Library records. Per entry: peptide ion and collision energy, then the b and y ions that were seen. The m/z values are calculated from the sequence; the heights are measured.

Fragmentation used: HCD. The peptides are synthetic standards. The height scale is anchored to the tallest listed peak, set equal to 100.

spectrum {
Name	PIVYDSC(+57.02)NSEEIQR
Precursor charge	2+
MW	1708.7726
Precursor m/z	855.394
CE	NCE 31
1612.727 = 2 y13
1499.643 = 28 y12
1400.575 = 45 y11
1294.526 = 1 b11
1237.511 = 25 y10
1122.484 = 36 y9
1036.440 = 3 b9
1035.452 = 16 y8
949.408 = 1 b8
875.422 = 9 y7
835.365 = 1 b7
806.867 = 1 y13^2
761.379 = 6 y6
750.325 = 3 y12^2
700.791 = 1 y11^2
675.335 = 3 b6
674.347 = 4 y5
588.303 = 9 b5
545.304 = 5 y4
518.230 = 1 y8^2
473.276 = 3 b4
438.215 = 1 y7^2
416.262 = 11 y3
310.213 = 40 b3
303.178 = 9 y2
211.144 = 100 b2
175.119 = 13 y1
}

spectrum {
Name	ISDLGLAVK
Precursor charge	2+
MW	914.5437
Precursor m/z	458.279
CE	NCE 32
802.467 = 60 y8
769.445 = 2 b8
715.435 = 78 y7
670.377 = 1 b7
600.408 = 26 y6
487.324 = 11 y5
486.256 = 8 b5
430.302 = 4 y4
429.234 = 2 b4
358.221 = 4 y7^2
317.218 = 15 y3
316.150 = 13 b3
300.708 = 1 y6^2
246.181 = 17 y2
244.166 = 6 y5^2
201.123 = 100 b2
147.113 = 44 y1
}

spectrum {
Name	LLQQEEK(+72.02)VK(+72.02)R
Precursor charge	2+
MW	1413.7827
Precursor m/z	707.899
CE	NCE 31
1301.706 = 2 y9
1188.622 = 45 y8
1060.563 = 100 y7
1040.562 = 2 b8
932.505 = 75 y6
803.462 = 45 y5
741.378 = 3 b6
674.420 = 35 y4
651.357 = 6 y9^2
612.335 = 3 b5
594.815 = 9 y8^2
530.785 = 2 y7^2
483.293 = 1 b4
474.303 = 50 y3
471.251 = 3 b7^2
402.235 = 1 y5^2
375.235 = 49 y2
355.234 = 24 b3
227.175 = 47 b2
175.119 = 83 y1
}

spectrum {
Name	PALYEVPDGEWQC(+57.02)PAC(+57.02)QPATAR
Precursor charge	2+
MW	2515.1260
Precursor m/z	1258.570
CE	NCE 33
1843.785 = 40 y16
1631.705 = 18 y14
1445.641 = 10 y12
1131.503 = 28 y10
971.473 = 47 y9
874.420 = 5 y8
803.383 = 8 y7
673.356 = 11 b6
643.352 = 10 y6
574.287 = 67 b5
515.294 = 35 y5
445.245 = 24 b4
347.204 = 6 y3
282.181 = 100 b3
246.156 = 9 y2
175.119 = 89 y1
169.097 = 100 b2
}

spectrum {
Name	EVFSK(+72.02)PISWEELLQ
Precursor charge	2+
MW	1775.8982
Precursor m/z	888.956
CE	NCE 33
1404.668 = 4 b11
1146.583 = 3 b9
960.504 = 4 b8
873.472 = 6 b7
760.388 = 3 b6
759.380 = 2 b12^2
663.335 = 15 b5
502.287 = 3 y4
463.219 = 4 b4
376.187 = 12 b3
373.245 = 4 y3
260.160 = 46 y2
229.118 = 25 b2
147.076 = 100 y1
}

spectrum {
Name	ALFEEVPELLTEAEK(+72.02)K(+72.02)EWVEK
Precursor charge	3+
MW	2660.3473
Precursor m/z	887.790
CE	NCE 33
1973.011 = 5 y15
1633.832 = 15 y12
1571.784 = 4 b14
1520.748 = 50 y11
1419.700 = 30 y10
1290.658 = 70 y9
1219.620 = 62 y8
1141.614 = 12 b10
1090.578 = 63 y7
1036.544 = 4 y16^2
1028.530 = 30 b9
987.009 = 15 y15^2
915.446 = 20 b8
890.462 = 99 y6
690.346 = 88 y5
689.350 = 62 b6
645.832 = 5 y9^2
590.282 = 48 b5
561.303 = 100 y4
545.793 = 11 y7^2
461.239 = 28 b4
445.735 = 8 y6^2
375.224 = 67 y3
332.197 = 33 b3
276.155 = 85 y2
185.128 = 58 b2
147.113 = 56 y1
}

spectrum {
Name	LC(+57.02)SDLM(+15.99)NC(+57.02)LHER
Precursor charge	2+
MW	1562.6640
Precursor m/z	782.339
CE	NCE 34
554.305 = 20 y4
441.220 = 56 y3
304.162 = 40 y2
175.119 = 100 y1
}

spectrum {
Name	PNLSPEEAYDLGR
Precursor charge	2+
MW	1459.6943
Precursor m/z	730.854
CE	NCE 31
1363.649 = 9 y12
1249.606 = 10 y11
1136.522 = 52 y10
1049.490 = 95 y9
952.437 = 3 y8
823.394 = 35 y7
694.352 = 11 y6
623.315 = 5 y5
568.765 = 6 y10^2
412.219 = 35 b4
345.224 = 43 y3
325.187 = 51 b3
232.140 = 6 y2
212.103 = 81 b2
175.119 = 100 y1
}

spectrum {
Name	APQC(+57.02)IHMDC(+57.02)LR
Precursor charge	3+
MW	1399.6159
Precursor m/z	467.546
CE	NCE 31
1113.427 = 1 b9
1104.475 = 3 y8
953.397 = 1 b8
944.444 = 4 y7
831.360 = 39 y6
694.301 = 49 y5
665.297 = 18 y10^2
616.770 = 22 y9^2
570.270 = 1 b5
563.261 = 38 y4
557.217 = 1 b9^2
552.741 = 59 y8^2
472.726 = 8 y7^2
448.234 = 21 y3
416.184 = 72 y6^2
354.168 = 7 b6^2
347.654 = 3 y5^2
297.156 = 8 b3
288.203 = 25 y2
175.119 = 100 y1
169.097 = 17 b2
}

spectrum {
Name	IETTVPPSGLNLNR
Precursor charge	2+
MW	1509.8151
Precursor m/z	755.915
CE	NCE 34
1268.696 = 3 y12
1167.648 = 3 y11
1066.600 = 4 y10
967.532 = 100 y9
870.479 = 8 y8
773.426 = 3 y7
686.394 = 1 y6
544.298 = 1 b5
516.289 = 1 y4
484.270 = 22 y9^2
435.743 = 5 y8^2
344.182 = 4 b3
289.162 = 1 y2
243.134 = 13 b2
175.119 = 9 y1
}